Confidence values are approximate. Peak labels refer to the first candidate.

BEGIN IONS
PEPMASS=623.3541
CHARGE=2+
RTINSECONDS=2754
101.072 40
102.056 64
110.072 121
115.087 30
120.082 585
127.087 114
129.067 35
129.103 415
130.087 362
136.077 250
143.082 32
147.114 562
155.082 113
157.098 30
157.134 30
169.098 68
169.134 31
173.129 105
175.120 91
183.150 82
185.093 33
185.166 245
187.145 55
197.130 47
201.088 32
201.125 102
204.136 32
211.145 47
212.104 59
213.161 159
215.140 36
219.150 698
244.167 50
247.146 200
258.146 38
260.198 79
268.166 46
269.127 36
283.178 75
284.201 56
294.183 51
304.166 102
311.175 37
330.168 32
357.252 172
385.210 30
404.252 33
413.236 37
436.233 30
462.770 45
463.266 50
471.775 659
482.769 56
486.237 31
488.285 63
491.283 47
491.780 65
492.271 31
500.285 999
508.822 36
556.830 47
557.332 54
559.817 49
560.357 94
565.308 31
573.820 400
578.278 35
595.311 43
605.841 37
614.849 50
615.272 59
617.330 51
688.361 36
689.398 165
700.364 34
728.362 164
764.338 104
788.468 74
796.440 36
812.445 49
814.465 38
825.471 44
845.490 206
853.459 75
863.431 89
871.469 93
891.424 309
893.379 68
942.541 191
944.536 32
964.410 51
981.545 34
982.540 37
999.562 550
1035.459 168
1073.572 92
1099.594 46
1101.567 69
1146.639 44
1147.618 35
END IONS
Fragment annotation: [(102.056, "imm E"), (120.082, "imm F"), (127.087, "internal GP-CO"), (129.103, "y1-H2O"), (130.087, "y1-NH3"), (147.114, "y1"), (155.082, "internal GP"), (157.098, "internal GV"), (212.104, "internal GPG"), (219.150, "a2"), (247.146, "b2"), (258.146, "internal SGL"), (260.198, "y2"), (304.166, "b3"), (311.175, "internal GPGV"), (404.252, "y4"), (462.770, "y9-H2O(2+)"), (471.775, "y9(2+)"), (491.283, "y10-H2O(2+)"), (500.285, "y10(2+)"), (560.357, "y5"), (565.308, "y11-NH3(2+)"), (573.820, "y11(2+)"), (689.398, "y6"), (788.468, "y7"), (845.490, "y8"), (942.541, "y9"), (981.545, "y10-H2O"), (982.540, "y10-NH3"), (999.562, "y10"), (1099.594, "b11"), (1146.639, "y11")]
Likeliest peptide: VFGPGVERSGLK
Confidence in the match: 0.99
Modifications: none | Calculated mass: 1244.6877 Da | Error: +4.8 ppm | Bonds covered: 10 of 11 | Organism: Homo sapiens | Order taken from the database: S9-G10

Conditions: This one is from Homo sapiens. Conditions of this sample: method: Q Exactive, LC-MS/MS. Proteins were subjected to digestion with trypsin. Fragmentation = HCD.